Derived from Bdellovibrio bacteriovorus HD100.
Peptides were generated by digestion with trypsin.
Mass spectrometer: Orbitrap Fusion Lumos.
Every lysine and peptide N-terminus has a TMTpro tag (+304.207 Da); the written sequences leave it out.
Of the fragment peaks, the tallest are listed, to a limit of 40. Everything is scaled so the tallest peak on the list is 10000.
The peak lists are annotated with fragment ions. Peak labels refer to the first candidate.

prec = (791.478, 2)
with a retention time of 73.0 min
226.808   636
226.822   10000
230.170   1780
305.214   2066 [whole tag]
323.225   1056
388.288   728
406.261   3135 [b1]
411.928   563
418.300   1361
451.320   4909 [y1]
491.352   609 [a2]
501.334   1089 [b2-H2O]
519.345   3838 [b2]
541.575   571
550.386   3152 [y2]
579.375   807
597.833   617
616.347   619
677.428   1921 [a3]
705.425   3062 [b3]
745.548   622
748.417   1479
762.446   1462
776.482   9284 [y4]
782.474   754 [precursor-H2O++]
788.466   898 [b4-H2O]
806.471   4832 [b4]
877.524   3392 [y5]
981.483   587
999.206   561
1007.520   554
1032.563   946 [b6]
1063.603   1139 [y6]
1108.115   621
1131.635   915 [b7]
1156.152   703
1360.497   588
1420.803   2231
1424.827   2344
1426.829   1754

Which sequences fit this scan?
{"TLWTPEVK": 0.99}

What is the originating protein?
Probable lipid II flippase MurJ (murJ, Q8VNZ2), residues 233 to 240.

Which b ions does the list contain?
b1, b2, b3, b4, b6 and b7.